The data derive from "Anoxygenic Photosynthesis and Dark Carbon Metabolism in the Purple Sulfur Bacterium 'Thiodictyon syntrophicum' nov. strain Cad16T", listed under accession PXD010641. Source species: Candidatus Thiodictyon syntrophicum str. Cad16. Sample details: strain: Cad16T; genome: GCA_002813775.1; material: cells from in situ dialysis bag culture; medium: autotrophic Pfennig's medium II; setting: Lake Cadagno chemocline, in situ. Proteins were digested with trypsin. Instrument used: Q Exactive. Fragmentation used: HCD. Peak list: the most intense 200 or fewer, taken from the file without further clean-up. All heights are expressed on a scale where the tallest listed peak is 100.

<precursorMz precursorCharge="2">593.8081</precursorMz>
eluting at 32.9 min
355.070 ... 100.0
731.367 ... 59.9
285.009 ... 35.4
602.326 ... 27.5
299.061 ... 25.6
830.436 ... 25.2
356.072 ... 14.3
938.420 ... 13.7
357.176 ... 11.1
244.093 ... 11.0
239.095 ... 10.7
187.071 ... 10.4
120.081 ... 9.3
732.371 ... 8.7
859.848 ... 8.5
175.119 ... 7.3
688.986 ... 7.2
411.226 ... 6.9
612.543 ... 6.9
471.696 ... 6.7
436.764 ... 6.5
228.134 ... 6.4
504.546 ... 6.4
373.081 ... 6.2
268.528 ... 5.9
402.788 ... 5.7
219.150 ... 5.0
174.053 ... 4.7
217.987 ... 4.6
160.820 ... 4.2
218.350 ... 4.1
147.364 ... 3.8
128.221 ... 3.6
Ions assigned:
| m/z | ion |
|---|---|
| 175.12 | y1 |
| 602.33 | y6 |
| 731.37 | y7 |
| 830.44 | y8 |
| 228.13 | b3 |
| 357.18 | b4 |
| 244.09 | int GGE |
| 732.37 | y7 iso1 |
Candidate sequences:
1. LGGEVEGAGIER (0.90)
Modifications: none; Matched intensity: 33%; Source protein: 2-isopropylmalate synthase (leuA, A0A2K8U527); Protein positions: 417-428; Measured neutral mass: 1185.602 Da; Order taken from the database: L1-G3, G7-E11